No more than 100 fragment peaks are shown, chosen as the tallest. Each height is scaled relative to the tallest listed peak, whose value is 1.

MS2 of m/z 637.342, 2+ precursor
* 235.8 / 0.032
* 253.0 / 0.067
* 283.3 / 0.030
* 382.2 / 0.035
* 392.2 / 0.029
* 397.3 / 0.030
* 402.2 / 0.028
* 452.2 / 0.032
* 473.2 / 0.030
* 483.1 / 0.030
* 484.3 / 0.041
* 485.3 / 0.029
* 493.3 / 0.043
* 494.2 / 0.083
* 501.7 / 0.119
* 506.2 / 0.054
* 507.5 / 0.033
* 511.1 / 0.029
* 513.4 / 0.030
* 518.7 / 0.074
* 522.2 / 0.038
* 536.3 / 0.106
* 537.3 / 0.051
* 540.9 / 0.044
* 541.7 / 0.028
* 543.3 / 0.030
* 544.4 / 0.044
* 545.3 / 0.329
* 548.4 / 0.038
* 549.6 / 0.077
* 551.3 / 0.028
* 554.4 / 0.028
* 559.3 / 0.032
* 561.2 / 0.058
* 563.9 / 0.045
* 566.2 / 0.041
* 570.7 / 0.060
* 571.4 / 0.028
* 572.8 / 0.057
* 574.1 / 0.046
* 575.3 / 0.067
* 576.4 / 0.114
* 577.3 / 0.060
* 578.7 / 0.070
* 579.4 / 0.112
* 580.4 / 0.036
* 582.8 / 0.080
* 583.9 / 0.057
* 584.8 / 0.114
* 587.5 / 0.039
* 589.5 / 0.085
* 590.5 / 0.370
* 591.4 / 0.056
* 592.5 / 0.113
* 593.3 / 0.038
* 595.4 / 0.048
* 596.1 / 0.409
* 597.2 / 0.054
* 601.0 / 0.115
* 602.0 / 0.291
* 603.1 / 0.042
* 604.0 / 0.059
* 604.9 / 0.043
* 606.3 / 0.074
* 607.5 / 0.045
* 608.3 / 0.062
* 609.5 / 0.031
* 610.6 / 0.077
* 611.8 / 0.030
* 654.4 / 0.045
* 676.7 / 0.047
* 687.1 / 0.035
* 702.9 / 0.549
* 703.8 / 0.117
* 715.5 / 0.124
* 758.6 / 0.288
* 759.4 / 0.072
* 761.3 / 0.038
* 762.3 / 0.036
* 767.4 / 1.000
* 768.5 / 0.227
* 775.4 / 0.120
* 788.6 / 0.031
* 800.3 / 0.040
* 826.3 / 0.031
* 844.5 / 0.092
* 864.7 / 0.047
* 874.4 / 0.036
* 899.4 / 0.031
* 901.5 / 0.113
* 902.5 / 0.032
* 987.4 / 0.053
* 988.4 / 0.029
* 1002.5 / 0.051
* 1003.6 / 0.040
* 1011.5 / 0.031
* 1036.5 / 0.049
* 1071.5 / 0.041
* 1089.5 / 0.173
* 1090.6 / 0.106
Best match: ALSTGEK[Label:13C(6)15N(2)]GFGYK[Label:13C(6)15N(2)] (prob. 0.99)
PTMs: a heavy SILAC label on K7 and a heavy SILAC label on K12
Formula: C45[13C]12H88N10[15N]4O18
Calculated monoisotopic mass: 1272.6685 Da
Bond coverage: 7 of 11
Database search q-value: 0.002
Protein: Peptidyl-prolyl cis-trans isomerase A (PPIA, P62937)
Taxon: Homo sapiens
Fragment matches:
| m/z | ion |
|---|---|
| 536.3 | y_10-H2O++ |
| 545.3 | y_10++ |
| 559.3 | b_6 |
| 579.4 | y_5 |
| 580.4 | y_5 iso1 |
| 602.0 | y_11++ |
| 715.5 | y_6 |
| 844.5 | y_7 |
| 901.5 | y_8 |
| 902.5 | y_8 iso1 |
| 1002.5 | y_9 |
| 1003.6 | y_9 iso1 |
| 1089.5 | y_10 |
| 1090.6 | y_10 iso1 |

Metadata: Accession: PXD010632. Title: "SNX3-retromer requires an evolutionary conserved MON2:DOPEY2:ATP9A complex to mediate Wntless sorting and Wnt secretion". Biological source: Homo sapiens. Sample details: strain: RPE-1; material: cell lysate; extract: GFP nanotrap immunoprecipitation; silac channels: GFP (light), GFP-SNX3 (medium), GFP-SNX12 (heavy). Peptides were produced with trypsin as the protease. Precursors were fragmented using CID; instrument: LTQ Orbitrap Velos. Fragment tolerance: 0.5 m/z.